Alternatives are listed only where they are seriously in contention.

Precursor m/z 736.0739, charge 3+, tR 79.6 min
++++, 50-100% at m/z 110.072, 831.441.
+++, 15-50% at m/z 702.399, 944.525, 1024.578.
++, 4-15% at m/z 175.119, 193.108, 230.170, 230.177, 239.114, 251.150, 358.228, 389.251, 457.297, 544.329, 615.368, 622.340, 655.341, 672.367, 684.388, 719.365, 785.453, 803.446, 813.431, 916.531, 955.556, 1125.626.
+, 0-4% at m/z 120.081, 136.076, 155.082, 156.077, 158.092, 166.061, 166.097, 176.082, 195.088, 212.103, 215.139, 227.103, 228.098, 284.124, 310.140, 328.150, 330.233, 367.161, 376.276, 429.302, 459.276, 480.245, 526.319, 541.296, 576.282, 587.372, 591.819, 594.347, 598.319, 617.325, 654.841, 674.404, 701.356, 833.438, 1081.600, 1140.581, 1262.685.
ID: (+229.16)-QVSASELHTS(-18.01)GILGPETLR
Confidence: highly likely, 90%
Theoretical neutral mass: 2205.1956 Da
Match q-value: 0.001
Observed mass: 2205.200 Da
Stretches of unproven order: G14-E16, T17-L18
Interpreted peaks: H immonium (110.072) | internal-GP (155.082) | y1-NH3 (158.092) | y1 (175.119) | internal-TL (215.139) | internal-PE (227.103) | internal-TS(-18.01)G (228.098) | whole tag (230.170) | internal-HT (239.114) | internal-LH (251.150) | internal-GPE (284.124) | internal-PET-H2O (310.140) | internal-PET (328.150) | a1 (330.233) | b1 (358.228) | y3 (389.251) | a2 (429.302) | b2 (457.297) | b3-H2O (526.319) | b8²⁺ (541.296) | b3 (544.329) | a4 (587.372) | b9²⁺ (591.819) | y5-NH3 (598.319) | b4 (615.368) | b10-H2O²⁺ (617.325) | b11²⁺ (654.841) | y6-NH3 (655.341) | y6 (672.367) | a5 (674.404) | b5-H2O (684.388) | b5 (702.399) | y7 (785.453) | a6 (803.446) | b6-H2O (813.431) | b6 (831.441) | a7 (916.531) | b7 (944.525) | y9 (955.556) | y10 (1024.578) | y11 (1125.626) | y12 (1262.685)

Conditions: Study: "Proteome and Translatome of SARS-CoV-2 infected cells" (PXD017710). Derived from Homo sapiens. Sample conditions: run type: fraction series; material: cells; fraction: 7. For digestion, trypsin was used. Note that the data were acquired on Q Exactive HF with HCD fragmentation.